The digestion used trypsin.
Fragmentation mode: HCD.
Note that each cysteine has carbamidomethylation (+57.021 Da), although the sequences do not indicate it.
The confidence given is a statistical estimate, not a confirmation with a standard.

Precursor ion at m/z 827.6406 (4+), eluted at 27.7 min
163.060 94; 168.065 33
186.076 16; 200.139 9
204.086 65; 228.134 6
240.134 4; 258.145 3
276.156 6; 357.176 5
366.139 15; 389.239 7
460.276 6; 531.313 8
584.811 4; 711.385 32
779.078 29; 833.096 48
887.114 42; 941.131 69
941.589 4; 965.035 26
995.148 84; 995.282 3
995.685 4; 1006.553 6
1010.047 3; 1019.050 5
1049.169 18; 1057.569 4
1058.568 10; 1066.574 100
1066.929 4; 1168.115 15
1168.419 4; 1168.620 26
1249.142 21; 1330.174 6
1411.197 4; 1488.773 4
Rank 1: NLEKN[+1378.4757]STKQEILAALEK (90%)
Chemical formula: C135H231N25O69
Theoretical neutral mass: 3306.5335 Da
Cleavages seen: 6 of 16
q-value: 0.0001
Measured neutral mass: 3306.533 Da
Order not fixed by the main ion series: N1-L2, K4-L12, E16-K17
Peak identities: 168.065 = ox HexNAc-2H2O | 186.076 = ox HexNAc-H2O | 200.139 = a2 | 204.086 = ox HexNAc | 228.134 = b2 | 258.145 = y2-18 | 276.156 = y2 | 357.176 = b3 | 366.139 = ox HexHexNAc | 389.239 = y3 | 460.276 = y4 | 531.313 = y5 | 711.385 = Y1^3+ | 779.078 = Y2^3+ | 833.096 = Y3^3+ | 887.114 = Y4^3+ | 941.131 = Y5^3+ | 965.035 = Y0^2+ | 1066.574 = Y1^2+ | 1168.115 = Y2^2+ | 1168.620 = Y2^2+ M+1 | 1249.142 = Y3^2+ | 1330.174 = Y4^2+ | 1411.197 = Y5^2+